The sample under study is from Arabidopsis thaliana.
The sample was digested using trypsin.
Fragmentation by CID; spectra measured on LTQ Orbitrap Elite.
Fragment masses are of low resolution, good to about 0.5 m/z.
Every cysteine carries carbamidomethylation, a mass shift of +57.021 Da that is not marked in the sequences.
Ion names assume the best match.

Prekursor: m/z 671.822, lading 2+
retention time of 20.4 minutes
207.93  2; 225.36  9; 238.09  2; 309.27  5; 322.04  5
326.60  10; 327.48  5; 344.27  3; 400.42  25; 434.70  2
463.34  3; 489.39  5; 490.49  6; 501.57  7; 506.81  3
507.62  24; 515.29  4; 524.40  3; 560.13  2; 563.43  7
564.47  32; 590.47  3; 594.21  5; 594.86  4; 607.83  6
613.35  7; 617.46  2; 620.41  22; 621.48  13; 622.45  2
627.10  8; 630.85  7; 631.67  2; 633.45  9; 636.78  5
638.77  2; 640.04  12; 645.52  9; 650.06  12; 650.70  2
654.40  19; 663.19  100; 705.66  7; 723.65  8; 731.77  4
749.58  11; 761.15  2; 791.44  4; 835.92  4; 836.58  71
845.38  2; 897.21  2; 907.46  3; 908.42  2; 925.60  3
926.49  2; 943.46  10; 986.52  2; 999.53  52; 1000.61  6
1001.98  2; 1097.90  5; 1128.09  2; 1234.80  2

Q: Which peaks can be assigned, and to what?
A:
y4+	400.42
y5+	563.43
y6+	620.41
y7+	749.58
y8+	836.58
y9+	999.53
y10++	564.47
b3+	344.27
b4+	507.62
b6+	723.65
b8+	943.46
b3-H2O+	326.60
b4-H2O+	489.39
b4-NH3+	490.49
b6-H2O+	705.66
b8-H2O+	925.60
prec-H2O++	663.19
y9+ M+1	1000.61

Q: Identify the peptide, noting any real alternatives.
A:
1. TNKYSEGYPGAR 99%

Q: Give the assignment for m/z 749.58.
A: The annotation at m/z 749.58 is y7+, which stands for the last 7 residues (EGYPGAR), charge 1+.

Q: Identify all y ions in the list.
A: y4, y5, y6, y7, y8, y9 and y10.

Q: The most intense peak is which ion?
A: The peak at m/z 663.19 is assigned to prec-H2O++, which represents the whole peptide after loss of water.

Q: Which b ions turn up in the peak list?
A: b3, b4, b6 and b8.